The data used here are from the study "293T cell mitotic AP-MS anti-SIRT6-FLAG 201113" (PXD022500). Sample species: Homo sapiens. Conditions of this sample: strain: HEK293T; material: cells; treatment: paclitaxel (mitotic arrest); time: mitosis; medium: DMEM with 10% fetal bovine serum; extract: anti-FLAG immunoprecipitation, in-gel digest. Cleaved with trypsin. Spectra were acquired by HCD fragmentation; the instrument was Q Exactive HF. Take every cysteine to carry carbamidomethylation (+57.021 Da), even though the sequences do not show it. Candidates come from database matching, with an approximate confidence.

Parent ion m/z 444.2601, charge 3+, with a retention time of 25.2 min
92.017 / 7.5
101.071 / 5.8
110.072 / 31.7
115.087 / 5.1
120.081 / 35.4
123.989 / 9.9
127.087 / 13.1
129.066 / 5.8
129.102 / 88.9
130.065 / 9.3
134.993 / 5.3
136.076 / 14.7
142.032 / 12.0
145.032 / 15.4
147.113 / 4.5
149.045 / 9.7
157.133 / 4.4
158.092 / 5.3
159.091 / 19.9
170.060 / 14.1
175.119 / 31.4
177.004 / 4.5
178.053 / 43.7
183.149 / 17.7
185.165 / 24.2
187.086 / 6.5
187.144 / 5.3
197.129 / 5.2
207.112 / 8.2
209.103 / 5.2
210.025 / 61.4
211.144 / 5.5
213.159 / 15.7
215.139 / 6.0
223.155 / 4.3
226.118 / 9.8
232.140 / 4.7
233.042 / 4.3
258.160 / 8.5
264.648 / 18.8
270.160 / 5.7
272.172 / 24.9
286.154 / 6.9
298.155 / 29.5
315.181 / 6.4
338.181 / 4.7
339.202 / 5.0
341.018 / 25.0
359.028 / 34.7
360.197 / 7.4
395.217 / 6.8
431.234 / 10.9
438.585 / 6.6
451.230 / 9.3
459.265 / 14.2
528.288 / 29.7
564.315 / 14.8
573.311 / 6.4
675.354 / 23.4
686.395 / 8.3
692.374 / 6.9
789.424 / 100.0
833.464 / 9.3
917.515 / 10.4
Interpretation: KVWKPQLFER
How sure: high
Competing matches: n/a
PTMs: none
Calculated mass: 1329.7557 Da
Precursor error: +2.0 ppm
Matched intensity: 29%
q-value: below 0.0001
Protein match: Large ribosomal subunit protein bL28m (MRPL28, Q13084)
Precursor neutral mass: 1329.758 Da
Ion assignments: y6 789.42 | imm. F 120.08 | y1 175.12 | imm. W 159.09 | y4 564.32 | y7^2+ 459.27 | y7 917.52 | y3^2+ 226.12 | y3 451.23 | y2-H2O 286.15 | y5 692.37 | y6^2+ 395.22 | precursor-NH3^3+ 438.59 | imm. Q 101.07 | b2-NH3 211.14 | y1-NH3 158.09 | int(PQL) 339.20 | y5-NH3^2+ 338.18